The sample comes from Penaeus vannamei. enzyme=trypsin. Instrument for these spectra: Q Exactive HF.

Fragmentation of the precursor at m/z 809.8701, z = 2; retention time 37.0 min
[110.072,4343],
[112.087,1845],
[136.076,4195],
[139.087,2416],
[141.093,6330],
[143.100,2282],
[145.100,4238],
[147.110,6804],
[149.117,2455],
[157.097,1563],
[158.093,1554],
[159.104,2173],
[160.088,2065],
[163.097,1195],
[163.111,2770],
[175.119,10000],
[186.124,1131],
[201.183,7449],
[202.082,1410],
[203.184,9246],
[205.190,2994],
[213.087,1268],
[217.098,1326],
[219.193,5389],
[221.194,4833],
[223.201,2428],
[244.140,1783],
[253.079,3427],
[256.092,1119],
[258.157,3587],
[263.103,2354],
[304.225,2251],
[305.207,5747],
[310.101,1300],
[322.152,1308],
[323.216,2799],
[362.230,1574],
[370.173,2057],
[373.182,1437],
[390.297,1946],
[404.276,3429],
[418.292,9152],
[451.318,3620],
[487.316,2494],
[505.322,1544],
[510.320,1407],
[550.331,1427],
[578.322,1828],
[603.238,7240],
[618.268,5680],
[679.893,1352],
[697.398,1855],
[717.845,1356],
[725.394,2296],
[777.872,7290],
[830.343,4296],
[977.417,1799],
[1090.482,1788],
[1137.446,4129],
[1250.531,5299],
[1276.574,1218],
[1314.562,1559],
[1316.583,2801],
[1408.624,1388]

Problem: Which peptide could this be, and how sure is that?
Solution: (itraq8)-LC(cam)FPDC(cam)AEM(ox)R - 98%

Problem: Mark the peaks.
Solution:
112.087  immonium R-NH3
158.093  y1-NH3
175.119  y1
258.157  y2-CH4SO
322.152  y2
390.297  a1
418.292  b1
550.331  a2
578.322  b2
697.398  a3
725.394  b3
830.343  y7-CH4SO